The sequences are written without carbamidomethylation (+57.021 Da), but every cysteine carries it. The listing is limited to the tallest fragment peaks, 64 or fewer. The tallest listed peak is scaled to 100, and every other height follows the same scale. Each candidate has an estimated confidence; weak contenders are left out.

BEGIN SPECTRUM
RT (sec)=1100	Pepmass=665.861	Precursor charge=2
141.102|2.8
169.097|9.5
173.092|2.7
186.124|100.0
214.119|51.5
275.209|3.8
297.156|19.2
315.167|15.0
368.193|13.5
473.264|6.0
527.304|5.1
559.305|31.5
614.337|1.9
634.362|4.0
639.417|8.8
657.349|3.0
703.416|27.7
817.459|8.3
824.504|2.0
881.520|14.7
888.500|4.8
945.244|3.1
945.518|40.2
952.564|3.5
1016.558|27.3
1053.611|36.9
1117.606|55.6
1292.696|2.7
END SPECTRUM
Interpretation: NVTAGANPM[+15.9949]ALKK
Match confidence: 0.99
Elemental formula: C56H99N17O18S
Explained intensity: 95%
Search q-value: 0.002
Observed mass: 1329.707 Da
Annotated peaks: {"173.092": "int(TA)", "186.124": "a(2)", "214.119": "b(2)", "275.209": "y(2)", "297.156": "b(3)-H2O", "315.167": "b(3)", "368.193": "b(4)-H2O", "473.264": "y(9)(2+)", "527.304": "y(11)-CH4SO(2+)", "559.305": "y(11)(2+)", "639.417": "y(6)-CH4SO", "657.349": "precursor-NH3(2+)", "703.416": "y(6)", "817.459": "y(7)", "824.504": "y(8)-CH4SO", "881.520": "y(9)-CH4SO", "888.500": "y(8)", "945.518": "y(9)", "952.564": "y(10)-CH4SO", "1016.558": "y(10)", "1053.611": "y(11)-CH4SO", "1117.606": "y(11)"}

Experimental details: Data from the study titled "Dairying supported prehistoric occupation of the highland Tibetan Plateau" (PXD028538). The sample: extract: SP3 protein extraction, tryptic peptides. Protease for the digest: trypsin. The instrument was Q Exactive.